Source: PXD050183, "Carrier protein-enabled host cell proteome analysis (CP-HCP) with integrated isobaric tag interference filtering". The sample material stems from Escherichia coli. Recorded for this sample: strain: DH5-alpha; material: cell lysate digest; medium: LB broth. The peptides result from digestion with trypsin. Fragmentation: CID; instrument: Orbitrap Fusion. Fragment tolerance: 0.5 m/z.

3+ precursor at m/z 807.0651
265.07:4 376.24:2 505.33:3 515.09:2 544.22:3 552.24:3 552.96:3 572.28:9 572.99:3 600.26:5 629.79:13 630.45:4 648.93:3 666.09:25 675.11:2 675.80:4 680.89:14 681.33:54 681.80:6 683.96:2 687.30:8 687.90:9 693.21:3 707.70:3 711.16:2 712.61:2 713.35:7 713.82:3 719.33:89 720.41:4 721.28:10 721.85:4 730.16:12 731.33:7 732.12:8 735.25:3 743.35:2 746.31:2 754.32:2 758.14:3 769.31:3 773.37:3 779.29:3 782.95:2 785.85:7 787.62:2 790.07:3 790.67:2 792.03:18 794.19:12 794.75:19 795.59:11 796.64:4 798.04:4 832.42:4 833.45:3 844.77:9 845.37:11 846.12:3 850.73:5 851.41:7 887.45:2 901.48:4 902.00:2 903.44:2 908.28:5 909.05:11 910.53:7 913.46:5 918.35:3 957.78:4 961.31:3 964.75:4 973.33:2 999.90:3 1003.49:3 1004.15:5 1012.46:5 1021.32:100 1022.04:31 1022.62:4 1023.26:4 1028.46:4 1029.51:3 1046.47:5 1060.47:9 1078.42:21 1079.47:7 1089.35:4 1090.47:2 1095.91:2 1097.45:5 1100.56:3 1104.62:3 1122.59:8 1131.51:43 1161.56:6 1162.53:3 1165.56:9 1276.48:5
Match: TYNPQDIEQPLYEHWEK(tmt), confident, 99%
Elemental formula: C108[13C]4H160N25[15N]O34
Theoretical neutral mass: 2418.1695 Da
Precursor mass error: +1.6 ppm
Matched intensity: 47%
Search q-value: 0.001
Protein: Valine--tRNA ligase (valS, Q8XCB3)
Species: Escherichia coli
Observed mass: 2418.173 Da
Annotation:
376.24 y1
505.33 y2
666.09 y8^2
730.16 y9^2
794.75 y10^2
1021.32 y14^2
681.33 y14^3
1078.42 y15^2
265.07 b2
719.33 b6
832.42 b7
961.31 b8
1089.35 b9
732.12 b12^2
1022.04 b16^2
721.28 y9-H2O^2 or y9-NH3^2
720.41 b6 M+1
1090.47 b9 M+1